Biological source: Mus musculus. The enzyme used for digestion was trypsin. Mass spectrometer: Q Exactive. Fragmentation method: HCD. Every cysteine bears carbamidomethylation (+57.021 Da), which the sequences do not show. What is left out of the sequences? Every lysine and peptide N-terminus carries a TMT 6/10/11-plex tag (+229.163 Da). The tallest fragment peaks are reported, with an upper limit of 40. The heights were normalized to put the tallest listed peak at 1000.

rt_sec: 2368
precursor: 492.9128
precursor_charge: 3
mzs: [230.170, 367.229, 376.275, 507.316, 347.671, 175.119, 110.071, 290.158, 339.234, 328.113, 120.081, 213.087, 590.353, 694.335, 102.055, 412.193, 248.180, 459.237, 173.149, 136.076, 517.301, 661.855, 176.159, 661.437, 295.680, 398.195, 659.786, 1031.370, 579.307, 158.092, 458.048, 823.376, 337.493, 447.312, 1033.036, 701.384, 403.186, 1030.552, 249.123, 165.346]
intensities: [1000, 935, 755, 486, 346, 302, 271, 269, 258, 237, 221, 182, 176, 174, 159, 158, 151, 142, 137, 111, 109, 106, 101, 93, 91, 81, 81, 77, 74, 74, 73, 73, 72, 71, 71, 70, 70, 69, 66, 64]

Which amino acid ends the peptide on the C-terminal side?
That is lysine (K).

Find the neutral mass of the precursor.
It is 1475.717 Da, since (m/z − 1.00728) × 3 gives that value.

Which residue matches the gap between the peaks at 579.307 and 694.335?
It works out to 115.028, which fits aspartate (D) (residue mass 115.027).

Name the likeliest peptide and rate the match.
HPDDEM(ox)MK
Conf.: almost certain

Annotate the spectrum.
376.275 (y1), 507.316 (y2), 367.229 (b1), 579.307 (b3), 290.158 (b3++), 694.335 (b4), 347.671 (b4++), 823.376 (b5), 412.193 (b5++), 590.353 (y3-CH4SO), 403.186 (b5-H2O++), 339.234 (a1), 213.087 (int PD), 328.113 (int PDD), 102.055 (imm. E), 110.071 (imm. H), 230.170 (whole tag)

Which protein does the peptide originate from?
Cartilage-associated protein (Crtap, Q9CYD3), residues 174 to 181.